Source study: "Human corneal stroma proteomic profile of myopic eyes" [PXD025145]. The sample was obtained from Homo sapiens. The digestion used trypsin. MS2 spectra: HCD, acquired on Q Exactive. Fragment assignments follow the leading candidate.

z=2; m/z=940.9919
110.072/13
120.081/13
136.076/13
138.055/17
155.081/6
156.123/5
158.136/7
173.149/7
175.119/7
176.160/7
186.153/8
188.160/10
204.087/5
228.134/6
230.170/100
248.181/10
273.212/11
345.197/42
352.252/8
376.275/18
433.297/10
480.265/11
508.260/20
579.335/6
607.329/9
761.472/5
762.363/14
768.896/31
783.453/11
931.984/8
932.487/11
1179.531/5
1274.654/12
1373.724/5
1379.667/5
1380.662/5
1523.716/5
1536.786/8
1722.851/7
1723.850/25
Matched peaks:
m/z 120.081: imm(F)
m/z 136.076: imm(Y)
m/z 230.170: cleaved tag
m/z 345.197: b1+
m/z 376.275: y1+
m/z 433.297: y2+
m/z 480.265: a2+
m/z 508.260: b2+
m/z 579.335: a3+
m/z 607.329: b3+
m/z 761.472: y6+
m/z 768.896: y12++
m/z 931.984: precursor-H2O++
m/z 932.487: precursor-NH3++
m/z 1274.654: y10+
m/z 1373.724: y11+
m/z 1536.786: y12+
Peptide matches:
1. [TMT6plex]-DYVSQFEGSALGK[TMT6plex] with a sodium ion in place of a proton (+21.982 Da); the site is not settled [90%]
Protein's organism: Homo sapiens